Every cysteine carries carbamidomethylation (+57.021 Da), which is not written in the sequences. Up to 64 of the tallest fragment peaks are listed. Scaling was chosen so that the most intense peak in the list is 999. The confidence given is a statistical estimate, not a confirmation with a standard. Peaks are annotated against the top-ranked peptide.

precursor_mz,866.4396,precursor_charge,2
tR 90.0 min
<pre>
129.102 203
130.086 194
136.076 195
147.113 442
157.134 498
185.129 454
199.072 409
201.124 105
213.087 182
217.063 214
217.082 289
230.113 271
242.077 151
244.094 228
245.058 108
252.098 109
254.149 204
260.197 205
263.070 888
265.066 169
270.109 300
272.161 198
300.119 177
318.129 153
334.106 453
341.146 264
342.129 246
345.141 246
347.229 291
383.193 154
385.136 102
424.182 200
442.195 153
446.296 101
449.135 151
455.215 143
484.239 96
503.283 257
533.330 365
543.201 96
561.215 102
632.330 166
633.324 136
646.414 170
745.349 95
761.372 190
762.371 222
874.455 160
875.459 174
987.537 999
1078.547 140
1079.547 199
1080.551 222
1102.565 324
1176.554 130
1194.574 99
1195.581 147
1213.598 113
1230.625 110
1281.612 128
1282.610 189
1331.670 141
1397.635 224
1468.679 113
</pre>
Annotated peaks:
147.113	y1 +K
347.229	y3 +TV
446.296	y4 +V
533.330	y5 +S
646.414	y6 +I
987.537	y9 +PED
1102.565	y10 +D
1230.625	y11 +Q
1331.670	y12 +T
185.129	b2 +AL
272.161	b3 +S
129.102	y1-18
130.086	y1-17
1213.598	y11-17
254.149	b3-18
383.193	b4-18
484.239	b5-18
1468.679	b14-18
157.134	a2
300.119	internal SET-18
318.129	internal SET
341.146	internal QDP
342.129	internal DPE
345.141	internal TQD
442.195	internal TQDP
455.215	internal PEDI
Hits: {"ALSETQDPEDISVTVK": "99%"}
Molecular formula: C73H122N18O30 | Precursor mass error: +4.2 ppm | Bond coverage: 11 of 15 | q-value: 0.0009 | Source protein: Probable clathrin heavy chain 1 (chc-1, P34574) | Protein's organism: Caenorhabditis elegans | Neutral mass: 1730.865 Da | Specificity: one end was not made by the enzyme | Residues whose order the peaks leave open: A1-L2, P8-D10, T14-V15

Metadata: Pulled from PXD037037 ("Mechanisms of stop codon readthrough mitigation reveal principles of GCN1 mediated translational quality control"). The study covers Caenorhabditis elegans and Homo sapiens. Protease used: trypsin. Instrument: Q Exactive HF (fragmentation by HCD).